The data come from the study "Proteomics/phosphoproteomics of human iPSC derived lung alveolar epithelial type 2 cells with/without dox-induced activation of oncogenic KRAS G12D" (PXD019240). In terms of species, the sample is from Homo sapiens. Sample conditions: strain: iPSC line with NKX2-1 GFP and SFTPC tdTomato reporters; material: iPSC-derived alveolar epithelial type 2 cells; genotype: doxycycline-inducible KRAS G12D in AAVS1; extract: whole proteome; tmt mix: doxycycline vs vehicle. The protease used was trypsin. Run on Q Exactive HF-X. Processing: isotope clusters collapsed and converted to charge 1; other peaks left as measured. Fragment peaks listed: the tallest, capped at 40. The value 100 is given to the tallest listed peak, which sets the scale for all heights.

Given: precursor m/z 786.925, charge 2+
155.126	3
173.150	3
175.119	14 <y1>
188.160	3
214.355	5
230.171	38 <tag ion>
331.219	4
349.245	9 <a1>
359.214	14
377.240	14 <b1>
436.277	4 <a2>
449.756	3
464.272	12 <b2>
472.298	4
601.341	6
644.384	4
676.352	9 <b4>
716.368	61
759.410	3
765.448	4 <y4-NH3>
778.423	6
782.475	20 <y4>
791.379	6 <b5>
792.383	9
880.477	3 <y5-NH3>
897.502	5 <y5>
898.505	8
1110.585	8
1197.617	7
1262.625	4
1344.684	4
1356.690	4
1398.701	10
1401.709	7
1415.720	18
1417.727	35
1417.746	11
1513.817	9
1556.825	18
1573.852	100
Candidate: (tmt)-FSPDDK(tmt)YSR (99%)
PTMs: a TMT 6/10/11-plex tag on the N-terminus and a TMT 6/10/11-plex tag on K6 | Molecular formula: C65[13C]8H111N15[15N]2O21 | Share of listed intensity explained: 27% | Backbone bonds with an ion: 5 of 8 | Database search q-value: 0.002 | Protein: H/ACA ribonucleoprotein complex subunit 3 (NOP10, Q9NPE3) | Residues: 35-43 | Taxon: Homo sapiens